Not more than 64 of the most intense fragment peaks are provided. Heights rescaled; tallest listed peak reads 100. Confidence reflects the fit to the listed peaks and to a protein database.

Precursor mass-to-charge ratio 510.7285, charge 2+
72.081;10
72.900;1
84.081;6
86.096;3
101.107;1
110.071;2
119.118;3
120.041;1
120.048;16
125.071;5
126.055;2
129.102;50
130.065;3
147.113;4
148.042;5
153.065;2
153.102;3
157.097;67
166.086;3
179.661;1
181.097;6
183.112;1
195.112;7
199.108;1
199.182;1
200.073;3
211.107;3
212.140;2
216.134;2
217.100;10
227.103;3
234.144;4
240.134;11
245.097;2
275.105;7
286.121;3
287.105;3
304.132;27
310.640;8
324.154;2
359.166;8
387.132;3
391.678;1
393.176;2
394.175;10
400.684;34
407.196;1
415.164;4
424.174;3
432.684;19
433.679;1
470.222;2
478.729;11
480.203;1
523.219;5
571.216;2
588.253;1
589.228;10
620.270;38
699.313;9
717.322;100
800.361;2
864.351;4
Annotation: y1 +K (147.113) | y2 +S (234.144) | y3 +C[+57.0215] (394.175) | y4 +E (523.219) | y5 +P (620.270) | y5++ (310.640) | y6 +P (717.322) | y6++ (359.166) | y7 +M[+15.9949] (864.351) | y7++ (432.684) | b2 +GV (157.097) | b3 +M[+15.9949] (304.132) | y2-H2O (216.134) | y6-H2O (699.313) | y7-CH4SO (800.361) | y7-CH4SO++ (400.684) | y7-NH3++ (424.174) | b3-CH4SO (240.134) | b3-H2O (286.121) | a2 (129.102) | precursor-CH4SO++ (478.729) | internal PP (195.112) | internal PE-CO (199.108) | internal M[+15.9949]P-CO (217.100) | internal PE (227.103) | internal M[+15.9949]P (245.097) | internal PPE (324.154) | internal PEC[+57.0215] (387.132) | internal PPEC[+57.0215]S (571.216) | Imm-V (72.081) | Imm-K-NH3 (84.081) | Imm-K (101.107)
Candidate peptides:
1. GVM[+15.9949]PPEC[+57.0215]SK	very strong, 99%
PTMs: oxidation on M3 and carbamidomethylation on C7 | Mass error: +0.8 ppm | Bonds covered: 7 of 8 | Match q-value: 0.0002 | Source protein: Probable xyloglucan endotransglucosylase/hydrolase protein 26 (XTH26, Q9SVV2) | Protein positions: 281-289 | Order not shown by the fragments: G1-V2

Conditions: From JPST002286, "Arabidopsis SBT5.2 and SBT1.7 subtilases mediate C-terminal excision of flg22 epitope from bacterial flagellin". Cleavage enzyme: trypsin. Fragment spectra were generated by HCD and measured on Q Exactive.